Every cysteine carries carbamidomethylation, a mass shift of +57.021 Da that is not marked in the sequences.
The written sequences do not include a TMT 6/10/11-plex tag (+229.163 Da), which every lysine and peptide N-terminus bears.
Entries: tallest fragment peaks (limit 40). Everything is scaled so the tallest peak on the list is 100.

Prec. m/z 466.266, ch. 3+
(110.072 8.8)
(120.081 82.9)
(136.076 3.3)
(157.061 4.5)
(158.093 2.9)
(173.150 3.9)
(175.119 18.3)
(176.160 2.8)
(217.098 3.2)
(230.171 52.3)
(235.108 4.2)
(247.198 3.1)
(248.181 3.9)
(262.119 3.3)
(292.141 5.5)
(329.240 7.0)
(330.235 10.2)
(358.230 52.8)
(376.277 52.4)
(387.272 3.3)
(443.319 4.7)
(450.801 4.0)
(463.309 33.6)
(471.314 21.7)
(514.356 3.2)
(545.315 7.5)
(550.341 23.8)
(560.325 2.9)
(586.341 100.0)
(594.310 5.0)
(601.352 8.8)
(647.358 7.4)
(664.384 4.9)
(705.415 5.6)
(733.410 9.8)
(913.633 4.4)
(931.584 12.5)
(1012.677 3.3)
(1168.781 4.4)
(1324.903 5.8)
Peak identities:
y1 +K: 376.277
y2 +S: 463.309
y3 +S: 550.341
y4 +N: 664.384
b1 +Q: 358.230
b2 +L: 471.314
b3 +D: 586.341
b4 +F: 733.410
y4-NH3: 647.358
a1: 330.235
a2: 443.319
a4: 705.415
int. FN: 262.119
F immonium: 120.081
intact tag: 230.171
Potential peptides:
  QLDFNSSK: 0.99
Mods: only the fixed ones | Elemental formula: C56[13C]8H103N13[15N]2O19 | Calculated mass: 1395.7764 Da | Explained intensity: 77% | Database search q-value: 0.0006 | Protein match: Coatomer subunit alpha (COPA, P53621) | Organism: Homo sapiens | Neutral mass: 1395.776 Da

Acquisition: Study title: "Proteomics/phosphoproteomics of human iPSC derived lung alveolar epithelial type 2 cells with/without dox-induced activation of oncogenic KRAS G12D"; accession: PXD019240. The origin of the sample is Homo sapiens. Experimental condition: strain: iPSC line with NKX2-1 GFP and SFTPC tdTomato reporters; material: iPSC-derived alveolar epithelial type 2 cells; genotype: doxycycline-inducible KRAS G12D in AAVS1; extract: whole proteome; tmt mix: doxycycline vs vehicle. The protease here was trypsin. Mass spectrometer: Q Exactive HF-X. Fragments with a clear isotope pattern were recalculated as singly charged ions.